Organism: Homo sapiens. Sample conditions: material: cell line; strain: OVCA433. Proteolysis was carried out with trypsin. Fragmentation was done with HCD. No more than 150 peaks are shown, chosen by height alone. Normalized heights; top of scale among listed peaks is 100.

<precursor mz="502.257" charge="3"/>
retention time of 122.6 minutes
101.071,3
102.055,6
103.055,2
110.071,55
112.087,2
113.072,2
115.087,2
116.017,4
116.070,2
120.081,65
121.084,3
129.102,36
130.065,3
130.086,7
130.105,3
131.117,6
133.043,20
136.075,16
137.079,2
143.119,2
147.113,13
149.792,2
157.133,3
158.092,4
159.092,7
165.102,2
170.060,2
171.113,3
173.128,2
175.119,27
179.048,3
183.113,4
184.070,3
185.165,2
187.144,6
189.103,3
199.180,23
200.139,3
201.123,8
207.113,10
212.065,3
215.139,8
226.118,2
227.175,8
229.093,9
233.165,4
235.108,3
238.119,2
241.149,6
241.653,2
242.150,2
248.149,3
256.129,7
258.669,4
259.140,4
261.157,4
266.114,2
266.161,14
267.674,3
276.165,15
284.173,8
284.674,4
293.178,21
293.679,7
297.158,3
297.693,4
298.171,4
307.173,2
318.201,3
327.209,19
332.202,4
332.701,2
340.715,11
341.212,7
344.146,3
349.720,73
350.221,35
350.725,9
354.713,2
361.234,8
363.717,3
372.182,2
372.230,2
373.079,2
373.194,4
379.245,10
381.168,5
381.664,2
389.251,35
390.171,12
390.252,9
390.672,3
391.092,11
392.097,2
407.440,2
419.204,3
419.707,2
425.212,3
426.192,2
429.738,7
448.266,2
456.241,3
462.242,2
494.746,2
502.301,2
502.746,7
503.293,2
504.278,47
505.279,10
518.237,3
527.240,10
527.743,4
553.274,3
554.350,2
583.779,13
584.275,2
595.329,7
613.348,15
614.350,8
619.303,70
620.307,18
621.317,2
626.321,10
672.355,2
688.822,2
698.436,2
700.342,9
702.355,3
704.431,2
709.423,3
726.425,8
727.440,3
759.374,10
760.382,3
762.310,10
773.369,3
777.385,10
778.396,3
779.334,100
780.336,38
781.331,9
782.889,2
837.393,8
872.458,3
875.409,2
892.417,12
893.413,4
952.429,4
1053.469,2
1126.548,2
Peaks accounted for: 175.119 [y1 +R]; 276.165 [y2 +T]; 389.251 [y3 +L]; 504.278 [y4 +D]; 619.303 [y5 +D]; 779.334 [y6 +C(cam)]; 390.171 [y6(2+)]; 892.417 [y7 +L]; 266.161 [b2 +HK]; 379.245 [b3 +I]; 613.348 [b5 +SF]; 307.173 [b5(2+)]; 726.425 [b6 +L]; 363.717 [b6(2+)]; 158.092 [y1-NH3]; 259.140 [y2-NH3]; 762.310 [y6-NH3]; 381.168 [y6-H2O(2+)]; 248.149 [b2-H2O]; 361.234 [b3-H2O]; 448.266 [b4-H2O]; 595.329 [b5-H2O]; 298.171 [b5-H2O(2+)]; 354.713 [b6-H2O(2+)]; 698.436 [a6]; 173.128 [internal-IS-CO]; 183.113 [internal-IS-H2O]; 187.144 [internal-LT-CO]; 201.123 [internal-IS]; 207.113 [internal-SF-CO]; 215.139 [internal-LT]; 235.108 [internal-SF]; 344.146 [internal-DDL]; 391.092 [internal-C(cam)DD]; 110.071 [H immonium]; 112.087 [R-NH3 immonium]; 120.081 [F immonium]; 133.043 [C(cam) immonium]; 121.084 [F immonium+i]; 390.252 [y3+i]; 390.672 [y6(2+)+i]; 392.097 [internal-C(cam)DD+i]; 505.279 [y4+i]; 614.350 [b5+i]; 620.307 [y5+i]; 780.336 [y6+i]; 893.413 [y7+i]
Best hit: HKISFLC(cam)DDLTR
Chance of being right: 0.99
Modifications: carbamidomethylation on C7
Elemental formula: C65H105N19O20S
Calculated mass: 1503.7504 Da
Explained intensity: 54%
Bonds covered: 9 of 11
Order not shown by the fragments: H1-K2, S4-F5